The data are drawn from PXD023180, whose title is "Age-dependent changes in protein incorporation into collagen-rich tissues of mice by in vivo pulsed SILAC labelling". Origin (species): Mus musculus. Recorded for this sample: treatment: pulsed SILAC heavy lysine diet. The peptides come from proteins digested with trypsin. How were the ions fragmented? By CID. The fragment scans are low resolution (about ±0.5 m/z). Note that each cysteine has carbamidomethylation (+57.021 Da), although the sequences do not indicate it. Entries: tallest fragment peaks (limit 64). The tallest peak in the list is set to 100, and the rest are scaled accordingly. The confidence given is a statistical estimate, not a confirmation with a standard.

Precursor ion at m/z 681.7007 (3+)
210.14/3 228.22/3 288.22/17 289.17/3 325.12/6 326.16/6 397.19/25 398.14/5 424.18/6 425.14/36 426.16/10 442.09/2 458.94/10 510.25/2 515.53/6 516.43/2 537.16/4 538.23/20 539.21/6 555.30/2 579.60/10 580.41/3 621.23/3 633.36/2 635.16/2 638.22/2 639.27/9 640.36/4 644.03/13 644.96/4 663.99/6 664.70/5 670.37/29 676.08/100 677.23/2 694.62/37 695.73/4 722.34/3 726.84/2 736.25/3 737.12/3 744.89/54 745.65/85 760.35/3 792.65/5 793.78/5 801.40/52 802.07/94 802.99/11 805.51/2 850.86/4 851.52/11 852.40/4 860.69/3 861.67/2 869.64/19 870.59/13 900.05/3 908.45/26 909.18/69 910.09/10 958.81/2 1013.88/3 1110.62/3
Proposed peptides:
#1 QVDVLTTEQLRQNTEIR (99%)
Mods: none | Monoisotopic mass: 2042.0756 Da | Backbone bonds with an ion: 10 of 16 | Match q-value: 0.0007 | Organism: Mus musculus | Observed mass: 2042.080 Da | Order not shown by the fragments: Q1-V2, D3-V4, Q12-E15, I16-R17
Peak annotations: 210.14 b2-H2O, 228.22 b2, 288.22 y2, 325.12 b3-H2O, 425.14 b4-NH3, 426.16 b4-NH3 13C, 442.09 b4, 458.94 y7++, 515.53 y8++, 538.23 b5-NH3, 539.21 b5-NH3 13C, 555.30 b5, 579.60 y9++, 639.27 y16+++ or b6-NH3, 644.03 y10++, 676.08 prec-H2O+++, 694.62 y11++, 744.89 y12++, 760.35 y6, 801.40 y13++, 869.64 b15-H2O++, 908.45 y15++